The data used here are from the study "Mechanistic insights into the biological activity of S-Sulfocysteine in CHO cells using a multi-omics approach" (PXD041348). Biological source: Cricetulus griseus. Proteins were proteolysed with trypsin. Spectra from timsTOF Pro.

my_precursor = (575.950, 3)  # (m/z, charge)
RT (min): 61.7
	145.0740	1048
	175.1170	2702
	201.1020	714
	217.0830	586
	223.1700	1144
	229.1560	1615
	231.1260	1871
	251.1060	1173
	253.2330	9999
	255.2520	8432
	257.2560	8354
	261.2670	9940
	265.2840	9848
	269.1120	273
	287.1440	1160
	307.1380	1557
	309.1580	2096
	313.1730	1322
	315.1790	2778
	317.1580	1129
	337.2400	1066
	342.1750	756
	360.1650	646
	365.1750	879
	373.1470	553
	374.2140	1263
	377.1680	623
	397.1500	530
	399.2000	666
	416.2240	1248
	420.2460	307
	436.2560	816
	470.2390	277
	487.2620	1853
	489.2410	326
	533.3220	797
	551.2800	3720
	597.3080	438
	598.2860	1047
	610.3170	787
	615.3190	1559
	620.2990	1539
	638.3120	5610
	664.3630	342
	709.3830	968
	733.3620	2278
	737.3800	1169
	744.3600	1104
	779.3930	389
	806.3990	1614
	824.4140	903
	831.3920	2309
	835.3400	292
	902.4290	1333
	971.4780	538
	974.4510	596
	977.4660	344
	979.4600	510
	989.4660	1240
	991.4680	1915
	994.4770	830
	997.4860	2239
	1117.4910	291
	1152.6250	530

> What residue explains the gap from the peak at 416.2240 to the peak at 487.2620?
A difference of 71.0380 is observed; it matches alanine (A), residue mass 71.0371.

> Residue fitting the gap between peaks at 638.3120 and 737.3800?
The two peaks differ by 99.0680; this matches valine (V), residue mass 99.0684.

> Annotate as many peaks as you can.
638.3120  b3
551.2800  b2
175.1170  y1
831.3920  y8
487.2620  y5
806.3990  b5-H2O
615.3190  y6
620.2990  b3-H2O
902.4290  y9
416.2240  y4
989.4660  y10
737.3800  b4
744.3600  y7
709.3830  a4
824.4140  b5
436.2560  b1
610.3170  a3
342.1750  y3-NH3
399.2000  y4-NH3
597.3080  y6-H2O
470.2390  y5-NH3

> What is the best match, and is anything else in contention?
(tmtpro)-MDSVSASEQAGPSR
Confidence in the match: near certain
Probably mixed in: (tmtpro)-DIMDAQR/2 at m/z 576.80, with y3 374.2140, y4 489.2410, b2 533.3220, b3 664.3630, y6 733.3620, b4 779.3930